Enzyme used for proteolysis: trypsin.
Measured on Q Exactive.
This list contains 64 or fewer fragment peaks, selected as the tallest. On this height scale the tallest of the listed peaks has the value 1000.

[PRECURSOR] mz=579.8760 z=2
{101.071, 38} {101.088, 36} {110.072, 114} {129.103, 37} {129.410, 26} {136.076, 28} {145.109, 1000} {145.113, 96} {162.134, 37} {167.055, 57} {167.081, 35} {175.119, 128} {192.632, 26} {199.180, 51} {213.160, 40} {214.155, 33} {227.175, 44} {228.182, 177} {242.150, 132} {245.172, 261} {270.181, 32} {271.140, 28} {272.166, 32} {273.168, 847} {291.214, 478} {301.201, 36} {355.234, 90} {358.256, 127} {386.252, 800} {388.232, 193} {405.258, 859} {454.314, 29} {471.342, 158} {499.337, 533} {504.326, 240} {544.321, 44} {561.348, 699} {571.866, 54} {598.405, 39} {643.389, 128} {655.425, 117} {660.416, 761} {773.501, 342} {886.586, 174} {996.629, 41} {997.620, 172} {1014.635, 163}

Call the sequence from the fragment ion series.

Taking the precursor at m/z 579.8760 with its charge of 2+, we get a neutral mass of 1157.737 Da.

The y ladder begins at 19.018 (water plus a proton) and is read from the C-terminus:
y1 291.214: +272.196 = K(+144.10)
y2 405.258: +114.044 = N
y3 504.326: +99.068 = V
y4 561.348: +57.022 = G
y5 660.416: +99.068 = V
y6 773.501: +113.085 = L/I
y7 886.586: +113.085 = L/I
From: last y ion; to: whole peptide (MH+); difference: 272.16 = Q with the terminal +144.10

b series, reading in from the N-terminus, initial value a proton (1.007):
b1 273.168: +272.161 = Q with the terminal +144.10
b2 386.252: +113.084 = L/I
b3 499.337: +113.085 = L/I
b4 598.405: +99.068 = V
b5 655.425: +57.020 = G
Spacing between the final b ion and MH+ minus water: 485.31 = a gap of unknown composition

The matched sequence, (+144.10)-QLIVGVNK(+144.10), has a theoretical mass of 1157.738 Da. The mass differences alone cannot distinguish L from I.

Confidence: fairly high, 95%
Peak labels: 291.214 = y1, 405.258 = y2, 504.326 = y3, 561.348 = y4, 660.416 = y5, 773.501 = y6, 886.586 = y7, 273.168 = b1, 386.252 = b2, 499.337 = b3, 598.405 = b4, 655.425 = b5, 388.232 = y2-NH3, 544.321 = y4-NH3, 643.389 = y5-NH3, 245.172 = a1, 358.256 = a2, 471.342 = a3, 199.180 = internal LI-CO, 213.160 = internal IV, 227.175 = internal LI, 270.181 = internal IVG, 271.140 = internal GVN, 101.071 = immonium Q, 145.109 = whole tag